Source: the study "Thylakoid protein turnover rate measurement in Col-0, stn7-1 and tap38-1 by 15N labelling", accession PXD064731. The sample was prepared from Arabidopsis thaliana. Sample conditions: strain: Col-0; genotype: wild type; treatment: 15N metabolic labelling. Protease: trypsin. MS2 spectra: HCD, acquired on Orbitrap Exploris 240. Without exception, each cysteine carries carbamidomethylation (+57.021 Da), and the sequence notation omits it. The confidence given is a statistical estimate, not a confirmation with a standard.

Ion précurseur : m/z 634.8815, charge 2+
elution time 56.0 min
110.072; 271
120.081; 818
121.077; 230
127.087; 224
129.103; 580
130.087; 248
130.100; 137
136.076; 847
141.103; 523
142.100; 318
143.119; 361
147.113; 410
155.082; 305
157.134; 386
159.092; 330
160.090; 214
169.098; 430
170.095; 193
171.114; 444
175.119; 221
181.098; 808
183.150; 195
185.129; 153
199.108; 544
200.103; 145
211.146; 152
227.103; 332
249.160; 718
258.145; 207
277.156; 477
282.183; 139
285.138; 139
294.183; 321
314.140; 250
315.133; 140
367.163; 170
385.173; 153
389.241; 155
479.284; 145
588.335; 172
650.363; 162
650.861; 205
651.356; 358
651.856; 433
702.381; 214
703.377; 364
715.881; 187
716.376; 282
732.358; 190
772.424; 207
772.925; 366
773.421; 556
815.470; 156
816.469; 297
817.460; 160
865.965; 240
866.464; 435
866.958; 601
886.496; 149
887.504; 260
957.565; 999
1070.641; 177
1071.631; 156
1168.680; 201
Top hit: PTLPLLTDSALK
Reliability: more likely than not, 65%
Alternatives: none
Annotated peaks: y1-H2O at 129.103, y1-NH3 at 130.087, y1 at 147.113, a2 at 171.114, b2-H2O at 181.098, b2 at 199.108, b3-H2O at 294.183, y9(2+) at 479.284, y9 at 957.565, y10 at 1070.641